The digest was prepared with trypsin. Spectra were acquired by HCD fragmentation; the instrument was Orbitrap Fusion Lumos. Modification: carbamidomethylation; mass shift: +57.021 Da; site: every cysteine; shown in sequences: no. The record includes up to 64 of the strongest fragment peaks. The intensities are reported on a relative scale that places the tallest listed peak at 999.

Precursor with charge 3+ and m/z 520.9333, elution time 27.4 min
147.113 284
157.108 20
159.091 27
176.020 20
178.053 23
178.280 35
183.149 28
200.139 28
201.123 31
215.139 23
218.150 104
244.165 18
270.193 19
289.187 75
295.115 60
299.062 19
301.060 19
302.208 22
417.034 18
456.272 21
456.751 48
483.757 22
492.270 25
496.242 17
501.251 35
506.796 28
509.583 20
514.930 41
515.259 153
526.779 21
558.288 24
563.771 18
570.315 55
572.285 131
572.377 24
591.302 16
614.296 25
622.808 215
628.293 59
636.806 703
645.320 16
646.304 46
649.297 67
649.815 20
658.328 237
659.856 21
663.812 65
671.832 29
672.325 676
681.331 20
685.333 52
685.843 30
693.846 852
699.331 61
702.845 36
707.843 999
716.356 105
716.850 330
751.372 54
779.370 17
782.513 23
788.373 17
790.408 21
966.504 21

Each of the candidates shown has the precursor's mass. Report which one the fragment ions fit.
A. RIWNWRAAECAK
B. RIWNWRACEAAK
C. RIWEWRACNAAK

Candidate B, RIWNWRACEAAK.

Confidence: 0.99
Fragment annotation: 707.84 b11 2+, 693.85 y11-H2O 2+, 636.81 b9 2+, 672.33 b10 2+, 147.11 y1, 515.26 precursor-NH3 3+, 572.29 b8 2+, 218.15 y2, 289.19 y3, 649.30 y6, 663.81 b10-NH3 2+, 699.33 b11-NH3 2+, 628.29 b9-NH3 2+, 570.32 b4, 456.75 b6 2+, 646.30 y10 2+, 514.93 precursor-H2O 3+, 702.85 y11 2+, 201.12 y2-NH3, 200.14 y2-H2O, 159.09 imm(W), 492.27 b7 2+, 483.76 b7-NH3 2+, 456.27 b3, 966.50 b7-NH3, 270.19 b2, 563.77 b8-NH3 2+, 788.37 y7-NH3, 496.24 y8 2+